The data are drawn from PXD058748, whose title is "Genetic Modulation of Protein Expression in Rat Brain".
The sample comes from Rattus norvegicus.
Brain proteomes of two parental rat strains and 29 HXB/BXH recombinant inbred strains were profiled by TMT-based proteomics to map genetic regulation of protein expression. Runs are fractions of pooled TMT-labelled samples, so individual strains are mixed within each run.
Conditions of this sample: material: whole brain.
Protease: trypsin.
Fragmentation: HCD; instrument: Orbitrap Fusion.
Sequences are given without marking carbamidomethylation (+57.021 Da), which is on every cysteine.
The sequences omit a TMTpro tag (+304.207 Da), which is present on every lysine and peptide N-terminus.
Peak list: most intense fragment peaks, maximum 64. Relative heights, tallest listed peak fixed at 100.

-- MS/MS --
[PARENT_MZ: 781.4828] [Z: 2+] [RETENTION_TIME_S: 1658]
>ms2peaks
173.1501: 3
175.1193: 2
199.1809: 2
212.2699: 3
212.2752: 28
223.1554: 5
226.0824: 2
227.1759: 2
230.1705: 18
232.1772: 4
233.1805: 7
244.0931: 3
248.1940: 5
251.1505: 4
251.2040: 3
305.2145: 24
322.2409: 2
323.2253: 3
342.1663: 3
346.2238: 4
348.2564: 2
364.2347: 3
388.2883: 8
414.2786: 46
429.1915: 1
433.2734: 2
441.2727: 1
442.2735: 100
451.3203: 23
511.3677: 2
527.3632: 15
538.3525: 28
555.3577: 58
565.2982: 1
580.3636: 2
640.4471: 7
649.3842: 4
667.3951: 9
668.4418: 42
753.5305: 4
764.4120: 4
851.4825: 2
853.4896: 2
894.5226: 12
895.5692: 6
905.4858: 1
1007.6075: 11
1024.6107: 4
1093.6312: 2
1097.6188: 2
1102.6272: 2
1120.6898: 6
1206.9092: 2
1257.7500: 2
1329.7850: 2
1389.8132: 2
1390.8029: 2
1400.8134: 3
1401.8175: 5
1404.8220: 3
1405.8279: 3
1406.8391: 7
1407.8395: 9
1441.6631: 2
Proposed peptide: HILINESK (confidence 98%)
Modifications: only the fixed ones
Chemical formula: C58[13C]14H122N14[15N]4O19
Calculated monoisotopic mass: 1560.9485 Da
Precursor error: +1.6 ppm
Intensity explained: 71%
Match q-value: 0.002
Organism: Rattus norvegicus
Precursor neutral mass: 1560.951 Da
Peak annotations:
m/z 199.1809: internal IL-CO
m/z 226.0824: internal NE-H2O
m/z 227.1759: internal IL
m/z 244.0931: internal NE
m/z 305.2145: tag ion
m/z 414.2786: a1
m/z 442.2735: b1
m/z 451.3203: y1
m/z 527.3632: a2
m/z 538.3525: y2
m/z 555.3577: b2
m/z 640.4471: a3
m/z 649.3842: y3-H2O
m/z 667.3951: y3
m/z 668.4418: b3
m/z 764.4120: y4-NH3
m/z 894.5226: y5
m/z 895.5692: b5
m/z 1007.6075: y6
m/z 1024.6107: b6
m/z 1093.6312: b7-H2O
m/z 1120.6898: y7